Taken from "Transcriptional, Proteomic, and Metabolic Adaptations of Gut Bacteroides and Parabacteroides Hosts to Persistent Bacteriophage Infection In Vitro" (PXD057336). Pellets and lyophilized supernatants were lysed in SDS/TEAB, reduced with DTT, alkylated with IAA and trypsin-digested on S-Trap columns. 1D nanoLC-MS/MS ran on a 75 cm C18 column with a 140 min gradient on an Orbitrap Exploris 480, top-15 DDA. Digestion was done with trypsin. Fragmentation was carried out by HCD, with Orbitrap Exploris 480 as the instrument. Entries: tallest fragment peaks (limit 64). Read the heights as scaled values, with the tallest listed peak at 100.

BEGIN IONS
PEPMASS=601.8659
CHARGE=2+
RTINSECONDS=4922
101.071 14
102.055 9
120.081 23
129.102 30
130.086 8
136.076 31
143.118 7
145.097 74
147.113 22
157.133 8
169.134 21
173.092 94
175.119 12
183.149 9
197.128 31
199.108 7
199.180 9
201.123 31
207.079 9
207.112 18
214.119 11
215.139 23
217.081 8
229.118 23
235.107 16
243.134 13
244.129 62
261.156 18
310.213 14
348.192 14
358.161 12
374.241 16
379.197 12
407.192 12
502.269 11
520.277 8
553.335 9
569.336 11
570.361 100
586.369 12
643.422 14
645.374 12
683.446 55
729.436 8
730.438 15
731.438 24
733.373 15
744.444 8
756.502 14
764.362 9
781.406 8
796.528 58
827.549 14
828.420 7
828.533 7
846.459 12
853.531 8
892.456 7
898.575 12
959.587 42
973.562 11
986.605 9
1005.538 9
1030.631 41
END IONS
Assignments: 147.113 (y1 +K) | 261.156 (y2 +N) | 374.241 (y3 +L) | 570.361 (y5 +PV) | 683.446 (y6 +L) | 796.528 (y7 +L) | 959.587 (y8 +Y) | 1030.631 (y9 +A) | 173.092 (b2 +TA) | 244.129 (b3 +A) | 407.192 (b4 +Y) | 520.277 (b5 +L) | 129.102 (y1-H2O) | 130.086 (y1-NH3) | 553.335 (y5-NH3) | 502.269 (b5-H2O) | 145.097 (a2) | 379.197 (a4) | 169.134 (internal PV-CO) | 197.128 (internal PV) | 207.112 (internal AY-CO) | 235.107 (internal AY) | 310.213 (internal LPV) | 348.192 (internal AYL) | 136.076 (imm Y)
Top hit: TAAYLLPVLNK
Probability correct: 90%
Molecular formula: C57H95N13O15 | Theoretical neutral mass: 1201.7071 Da | Precursor mass error: +8.5 ppm | Matched intensity: 63% | Bond coverage: 8 of 10 | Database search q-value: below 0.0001 | Observed mass: 1201.717 Da | Stretches of unproven order: T1-A2, P7-V8